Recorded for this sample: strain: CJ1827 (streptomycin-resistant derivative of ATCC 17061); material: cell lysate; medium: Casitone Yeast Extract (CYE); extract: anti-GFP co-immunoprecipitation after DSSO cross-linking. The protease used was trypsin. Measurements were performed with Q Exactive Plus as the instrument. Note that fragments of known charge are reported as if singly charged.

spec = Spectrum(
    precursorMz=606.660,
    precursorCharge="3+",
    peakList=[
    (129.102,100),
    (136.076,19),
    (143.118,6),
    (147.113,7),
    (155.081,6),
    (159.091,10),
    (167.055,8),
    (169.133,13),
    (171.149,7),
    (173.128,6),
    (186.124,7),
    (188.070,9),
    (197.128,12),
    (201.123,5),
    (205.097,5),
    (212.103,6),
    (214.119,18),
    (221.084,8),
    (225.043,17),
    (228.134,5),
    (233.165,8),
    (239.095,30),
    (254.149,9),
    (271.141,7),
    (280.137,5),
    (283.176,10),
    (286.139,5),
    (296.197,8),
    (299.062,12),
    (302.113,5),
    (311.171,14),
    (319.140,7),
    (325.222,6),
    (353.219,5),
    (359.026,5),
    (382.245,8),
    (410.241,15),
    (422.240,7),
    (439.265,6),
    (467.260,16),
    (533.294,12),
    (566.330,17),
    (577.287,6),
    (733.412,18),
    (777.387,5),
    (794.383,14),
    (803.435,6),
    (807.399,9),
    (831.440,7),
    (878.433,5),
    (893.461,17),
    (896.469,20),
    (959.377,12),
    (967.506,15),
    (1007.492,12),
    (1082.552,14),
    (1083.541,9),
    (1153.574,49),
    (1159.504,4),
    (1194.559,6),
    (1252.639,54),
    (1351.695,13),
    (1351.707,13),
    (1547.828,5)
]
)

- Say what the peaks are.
  147.113 is y1 +K; 533.294 is y4 +KEE; 733.412 is y6 +SL; 896.469 is y7 +Y; 967.506 is y8 +A; 1082.552 is y9 +D; 1153.574 is y10 +A; 577.287 is y10^2; 1252.639 is y11 +V; 1351.707 is y12 +V; 1547.828 is y14 +PV; 831.440 is y16^2 +GG; 214.119 is b2 +[+57.0215]-VG; 271.141 is b3 +G; 467.260 is b5 +PV; 566.330 is b6 +V; 129.102 is a1; 186.124 is a2; 439.265 is a5; 155.081 is int GP; 169.133 is int PV-CO; 173.128 is int SL-CO; 197.128 is int PV; 201.123 is int SL; 212.103 is int GGP; 254.149 is int GPV; 286.139 is int VAD; 296.197 is int PVV; 311.171 is int GGPV; 353.219 is int GPVV; 136.076 is imm Y

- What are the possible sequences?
  #1 [+57.0215]-VGGPVVVADAYSLKEEK (confidence 0.85)

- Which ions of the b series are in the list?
  b2, b3, b5 and b6.

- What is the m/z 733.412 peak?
  The peak at m/z 733.412 belongs to y6, i.e. the last 6 residues (SLKEEK), charge 1+.